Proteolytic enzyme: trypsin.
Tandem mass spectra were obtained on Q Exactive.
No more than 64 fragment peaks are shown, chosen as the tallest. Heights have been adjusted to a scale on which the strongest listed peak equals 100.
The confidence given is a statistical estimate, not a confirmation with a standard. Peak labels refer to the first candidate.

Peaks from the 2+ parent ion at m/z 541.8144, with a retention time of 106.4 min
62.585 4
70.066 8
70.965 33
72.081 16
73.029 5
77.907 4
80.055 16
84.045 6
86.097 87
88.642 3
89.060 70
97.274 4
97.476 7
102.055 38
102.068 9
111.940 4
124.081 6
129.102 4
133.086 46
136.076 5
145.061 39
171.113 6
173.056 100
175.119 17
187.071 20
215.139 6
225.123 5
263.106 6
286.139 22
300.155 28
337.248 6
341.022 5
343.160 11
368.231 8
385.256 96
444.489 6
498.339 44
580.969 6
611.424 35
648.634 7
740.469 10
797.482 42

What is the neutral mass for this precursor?
It comes to 1081.614 Da, via (m/z − 1.00728) × 2.

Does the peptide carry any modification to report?
Yes, specifically carbamylation on the N-terminus.

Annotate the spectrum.
y1 +R: 175.119
y3 +PL: 385.256
y4 +I: 498.339
y5 +L: 611.424
y6 +E: 740.469
y7 +G: 797.482
b1 +[+43.0058]-E: 173.056
b2 +L: 286.139
b3 +G: 343.160
y3-17: 368.231
a1: 145.061
internal-LG: 171.113
internal-GE: 187.071
internal-LGE: 300.155
Imm-P: 70.066
Imm-E-18: 84.045
Imm-L/I: 86.097
Imm-E: 102.055

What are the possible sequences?
* [+43.0058]-ELGELIPLR [0.90]

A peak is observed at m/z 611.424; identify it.
The ion y5 accounts for m/z 611.424: the last 5 residues (LIPLR), charge 1+.

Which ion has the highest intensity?
m/z 173.056: b1, the first residue (E), charge 1+.

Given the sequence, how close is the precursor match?
The calculated m/z comes out at 541.8139, for an error of +1.0 ppm.